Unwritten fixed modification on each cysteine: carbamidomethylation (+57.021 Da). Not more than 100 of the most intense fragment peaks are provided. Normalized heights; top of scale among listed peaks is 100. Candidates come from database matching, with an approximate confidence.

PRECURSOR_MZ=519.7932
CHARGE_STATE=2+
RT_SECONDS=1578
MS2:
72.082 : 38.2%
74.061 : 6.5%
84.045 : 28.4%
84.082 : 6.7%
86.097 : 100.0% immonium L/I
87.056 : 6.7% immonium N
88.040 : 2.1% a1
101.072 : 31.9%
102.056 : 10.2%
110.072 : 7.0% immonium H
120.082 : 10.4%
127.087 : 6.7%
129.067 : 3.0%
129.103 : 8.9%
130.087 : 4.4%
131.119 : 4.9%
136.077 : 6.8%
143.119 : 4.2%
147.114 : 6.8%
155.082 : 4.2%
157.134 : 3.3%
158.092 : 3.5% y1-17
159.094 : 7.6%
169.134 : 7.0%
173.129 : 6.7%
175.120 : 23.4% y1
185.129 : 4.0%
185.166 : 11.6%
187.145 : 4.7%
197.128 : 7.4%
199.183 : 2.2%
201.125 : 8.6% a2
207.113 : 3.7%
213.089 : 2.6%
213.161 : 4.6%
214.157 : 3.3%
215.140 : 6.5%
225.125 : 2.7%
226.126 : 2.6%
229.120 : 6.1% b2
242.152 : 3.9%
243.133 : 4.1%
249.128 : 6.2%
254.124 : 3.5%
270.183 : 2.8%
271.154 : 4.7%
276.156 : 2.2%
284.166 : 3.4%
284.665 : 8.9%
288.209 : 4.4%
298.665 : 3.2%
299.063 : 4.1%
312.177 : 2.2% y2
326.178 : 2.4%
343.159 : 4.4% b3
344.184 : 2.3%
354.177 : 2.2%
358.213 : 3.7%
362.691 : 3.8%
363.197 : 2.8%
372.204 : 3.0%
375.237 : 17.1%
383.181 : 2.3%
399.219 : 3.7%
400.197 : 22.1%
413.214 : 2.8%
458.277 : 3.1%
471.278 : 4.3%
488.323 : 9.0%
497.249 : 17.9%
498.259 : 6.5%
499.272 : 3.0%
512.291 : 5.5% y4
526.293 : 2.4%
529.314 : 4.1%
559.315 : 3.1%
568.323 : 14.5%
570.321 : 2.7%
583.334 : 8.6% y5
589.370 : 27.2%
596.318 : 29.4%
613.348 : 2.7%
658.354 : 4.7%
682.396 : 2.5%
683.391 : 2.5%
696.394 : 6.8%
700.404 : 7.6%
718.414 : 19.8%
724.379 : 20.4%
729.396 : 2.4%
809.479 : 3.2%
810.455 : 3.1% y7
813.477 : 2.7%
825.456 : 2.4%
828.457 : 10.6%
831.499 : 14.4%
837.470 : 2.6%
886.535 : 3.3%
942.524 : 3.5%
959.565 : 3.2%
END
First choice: [Formyl]-SINLALSHR, probability 60%; else something else, probability 40%

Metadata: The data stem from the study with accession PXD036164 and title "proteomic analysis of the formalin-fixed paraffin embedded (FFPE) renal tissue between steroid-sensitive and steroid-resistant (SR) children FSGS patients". Species sampled: Homo sapiens. The sample: material: kidney biopsy, formalin-fixed paraffin-embedded; clinical group: focal segmental glomerulosclerosis (children). Protein digestion was performed with trypsin. Fragment spectra were generated by HCD and measured on Q Exactive HF.